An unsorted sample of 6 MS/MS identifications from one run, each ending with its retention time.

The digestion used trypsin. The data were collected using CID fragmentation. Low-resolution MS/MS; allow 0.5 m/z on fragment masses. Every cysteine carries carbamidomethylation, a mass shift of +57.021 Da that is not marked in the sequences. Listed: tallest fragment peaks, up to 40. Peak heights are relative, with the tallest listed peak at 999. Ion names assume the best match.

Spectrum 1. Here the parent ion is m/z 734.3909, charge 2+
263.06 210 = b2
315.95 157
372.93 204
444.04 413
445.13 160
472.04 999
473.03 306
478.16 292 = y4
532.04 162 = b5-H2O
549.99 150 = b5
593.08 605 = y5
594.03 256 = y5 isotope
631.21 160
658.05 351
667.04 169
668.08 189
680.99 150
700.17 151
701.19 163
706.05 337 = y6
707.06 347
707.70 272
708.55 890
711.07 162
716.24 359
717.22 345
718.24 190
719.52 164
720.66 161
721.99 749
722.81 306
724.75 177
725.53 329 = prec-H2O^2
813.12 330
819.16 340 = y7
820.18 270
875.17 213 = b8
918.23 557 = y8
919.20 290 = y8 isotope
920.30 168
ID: FDSSIVLIDPYAK, 0.99
Retention time: 67.8 min

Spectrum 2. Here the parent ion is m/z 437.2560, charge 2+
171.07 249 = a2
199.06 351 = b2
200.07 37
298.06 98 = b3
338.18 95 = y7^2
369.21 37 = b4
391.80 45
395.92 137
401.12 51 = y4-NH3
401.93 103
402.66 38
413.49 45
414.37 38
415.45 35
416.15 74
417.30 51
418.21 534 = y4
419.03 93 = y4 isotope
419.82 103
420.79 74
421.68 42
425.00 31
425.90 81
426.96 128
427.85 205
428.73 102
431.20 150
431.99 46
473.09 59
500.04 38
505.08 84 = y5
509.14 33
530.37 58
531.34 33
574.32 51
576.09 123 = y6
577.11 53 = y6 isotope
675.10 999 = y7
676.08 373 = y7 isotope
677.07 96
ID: VVVASVGDK, 0.95
Retention time: 23.3 min

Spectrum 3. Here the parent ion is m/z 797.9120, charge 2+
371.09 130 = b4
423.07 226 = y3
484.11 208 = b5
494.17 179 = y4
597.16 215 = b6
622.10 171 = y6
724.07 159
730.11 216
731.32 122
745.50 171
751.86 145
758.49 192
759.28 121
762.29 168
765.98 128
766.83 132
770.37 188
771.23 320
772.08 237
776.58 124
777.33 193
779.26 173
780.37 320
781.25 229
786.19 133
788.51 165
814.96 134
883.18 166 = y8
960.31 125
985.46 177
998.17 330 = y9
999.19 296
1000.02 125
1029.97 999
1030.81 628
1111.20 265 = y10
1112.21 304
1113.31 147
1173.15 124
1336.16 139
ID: GVDVILDNM[Oxidation]GAAYLK, 0.99
Retention time: 59.3 min

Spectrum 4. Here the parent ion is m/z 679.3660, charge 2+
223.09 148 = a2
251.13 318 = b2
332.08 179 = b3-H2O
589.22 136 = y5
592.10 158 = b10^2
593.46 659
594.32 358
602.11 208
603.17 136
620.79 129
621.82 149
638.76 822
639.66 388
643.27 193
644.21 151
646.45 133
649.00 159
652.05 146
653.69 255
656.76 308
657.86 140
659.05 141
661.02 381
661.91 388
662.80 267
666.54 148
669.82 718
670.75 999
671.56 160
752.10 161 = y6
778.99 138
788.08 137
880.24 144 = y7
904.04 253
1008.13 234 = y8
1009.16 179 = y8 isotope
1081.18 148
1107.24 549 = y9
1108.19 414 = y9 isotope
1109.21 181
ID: HLVQQYLEATR, 0.99
Retention time: 35.8 min

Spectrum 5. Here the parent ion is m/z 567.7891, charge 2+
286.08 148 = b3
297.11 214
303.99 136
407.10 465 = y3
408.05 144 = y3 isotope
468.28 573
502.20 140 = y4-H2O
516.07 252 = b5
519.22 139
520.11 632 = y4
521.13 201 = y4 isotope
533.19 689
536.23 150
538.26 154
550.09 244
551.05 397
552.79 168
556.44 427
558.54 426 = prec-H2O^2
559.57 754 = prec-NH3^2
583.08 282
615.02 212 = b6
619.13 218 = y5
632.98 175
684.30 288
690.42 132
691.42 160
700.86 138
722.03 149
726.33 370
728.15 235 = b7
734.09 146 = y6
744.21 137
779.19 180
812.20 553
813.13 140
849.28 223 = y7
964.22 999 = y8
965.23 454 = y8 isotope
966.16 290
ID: VADDDVIM[Oxidation]IK, 0.85; alternatively VADDDVLM[Oxidation]IK, 0.15
The I/L forms fit the peaks equally well.
Retention time: 39.0 min

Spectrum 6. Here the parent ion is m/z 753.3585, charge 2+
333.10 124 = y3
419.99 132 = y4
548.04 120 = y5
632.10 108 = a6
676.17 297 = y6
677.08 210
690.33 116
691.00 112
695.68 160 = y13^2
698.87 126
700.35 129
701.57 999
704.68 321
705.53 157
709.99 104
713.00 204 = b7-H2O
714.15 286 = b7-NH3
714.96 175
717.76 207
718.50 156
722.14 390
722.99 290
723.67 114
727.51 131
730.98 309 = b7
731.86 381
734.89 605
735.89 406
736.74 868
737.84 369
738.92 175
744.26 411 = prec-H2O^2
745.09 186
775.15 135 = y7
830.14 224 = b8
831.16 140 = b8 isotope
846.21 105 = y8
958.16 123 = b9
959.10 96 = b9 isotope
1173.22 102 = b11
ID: DQASEEAVQQSSVK, 0.99
Retention time: 24.8 min